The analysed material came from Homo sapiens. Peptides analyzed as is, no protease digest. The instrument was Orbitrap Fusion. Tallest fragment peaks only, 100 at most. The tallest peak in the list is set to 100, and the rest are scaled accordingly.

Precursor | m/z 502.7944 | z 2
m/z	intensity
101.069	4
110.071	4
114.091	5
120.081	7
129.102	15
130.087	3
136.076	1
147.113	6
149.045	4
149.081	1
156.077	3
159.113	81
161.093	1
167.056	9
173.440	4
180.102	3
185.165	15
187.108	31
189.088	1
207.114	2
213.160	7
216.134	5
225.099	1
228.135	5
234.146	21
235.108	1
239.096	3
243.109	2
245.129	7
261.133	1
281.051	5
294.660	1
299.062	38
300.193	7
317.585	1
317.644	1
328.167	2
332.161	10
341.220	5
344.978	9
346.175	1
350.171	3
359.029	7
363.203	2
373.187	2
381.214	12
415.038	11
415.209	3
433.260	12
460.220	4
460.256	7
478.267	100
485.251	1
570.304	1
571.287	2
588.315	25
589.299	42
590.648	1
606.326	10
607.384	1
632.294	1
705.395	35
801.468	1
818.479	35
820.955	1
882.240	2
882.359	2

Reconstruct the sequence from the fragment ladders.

Precursor m/z 502.7944, charge 2+, neutral mass 1003.574 Da.

y series, C-terminal end first, starting from the mass of water plus a proton (19.018):
y1 147.113: +128.095 = K
y2 234.146: +87.033 = S
y3 381.214: +147.068 = F
y4 478.267: +97.053 = P
y5 606.326: +128.059 = Q
y6 705.395: +99.069 = V
y7 818.479: +113.084 = L/I
Gap between the last y ion and the whole peptide (MH+): 186.10 = possibly S + V (order not shown)

From a start of one proton (1.007), the b ions read from the N-terminal end:
b2 187.108: +186.101 = possibly S + V (order not shown)
b3 300.193: +113.085 = L/I

Combined: [186.101]LVQPFSK. These steps give only the mass of each gap. Any L could be I.

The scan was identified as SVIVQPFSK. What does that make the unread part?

186.101 = SV (calculated 186.100)
Whole peptide: calculated 1003.570 Da, measured 1003.574.

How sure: secure
Interpreted peaks:
ion	m/z
immonium F	120.08
y1-H2O	129.10
y1-NH3	130.09
y1	147.11
a2	159.11
internal VI-CO	185.17
b2	187.11
internal FS-CO	207.11
internal VI	213.16
y2-H2O	216.13
internal VQ	228.14
y2	234.15
internal FS	235.11
internal PF	245.13
y5-H2O++	294.66
b3	300.19
internal PFS	332.16
internal IVQ	341.22
y3-H2O	363.20
internal QPF	373.19
y3	381.21
internal QPFS	460.22
y4-H2O	460.26
y4	478.27
y5-H2O	588.32
y5-NH3	589.30
y5	606.33
y6	705.40
y7	818.48